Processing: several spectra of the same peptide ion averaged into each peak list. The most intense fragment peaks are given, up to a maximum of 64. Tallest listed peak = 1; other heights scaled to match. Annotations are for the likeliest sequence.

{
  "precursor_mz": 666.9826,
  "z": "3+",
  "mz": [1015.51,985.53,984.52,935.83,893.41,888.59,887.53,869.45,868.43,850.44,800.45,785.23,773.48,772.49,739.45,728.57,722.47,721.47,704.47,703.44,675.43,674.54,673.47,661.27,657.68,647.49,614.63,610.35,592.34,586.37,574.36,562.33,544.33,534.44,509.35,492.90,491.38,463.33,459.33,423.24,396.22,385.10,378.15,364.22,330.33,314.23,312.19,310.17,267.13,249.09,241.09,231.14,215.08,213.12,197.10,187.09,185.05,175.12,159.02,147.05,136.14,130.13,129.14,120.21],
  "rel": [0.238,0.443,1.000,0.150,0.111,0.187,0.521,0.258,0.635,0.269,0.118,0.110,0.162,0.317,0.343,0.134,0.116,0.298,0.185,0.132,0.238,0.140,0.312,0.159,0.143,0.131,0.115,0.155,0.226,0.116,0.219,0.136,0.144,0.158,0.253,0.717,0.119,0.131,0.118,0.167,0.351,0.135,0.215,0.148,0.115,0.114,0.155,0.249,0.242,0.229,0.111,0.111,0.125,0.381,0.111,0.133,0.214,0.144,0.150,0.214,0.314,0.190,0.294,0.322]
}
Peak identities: y1 at 147.05, y2 at 310.17, y3 at 423.24, y4 at 586.37, y5 at 673.47, y6 at 772.49, y7 at 887.53, y8 at 984.52, y8++ at 492.90, y15++ at 935.83, b2 at 267.13, b3 at 396.22, b4 at 509.35, b5 at 610.35, b6 at 739.45, b7 at 868.43, b8 at 1015.51, b10++ at 614.63, y1-H2O at 129.14, b5-H2O at 592.34, b7-H2O at 850.44, precursor-H2O+++ at 661.27, F immonium at 120.21, Y immonium at 136.14, y5 isotope at 674.54, y6 isotope at 773.48, b7 isotope at 869.45, y7 isotope at 888.59, y8 isotope at 985.53
Putative peptide: EHELTEEFPDVSYLYK (prob. 99%)
Chemical formula: C92H131N19O31 | Calculated monoisotopic mass: 1997.9258 Da | Cleavages seen: 15 of 15 | Stretches of unproven order: none

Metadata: The sample originates from Zea mays. Ions fragmented via HCD. Expect fragment mass errors of up to 0.5 m/z.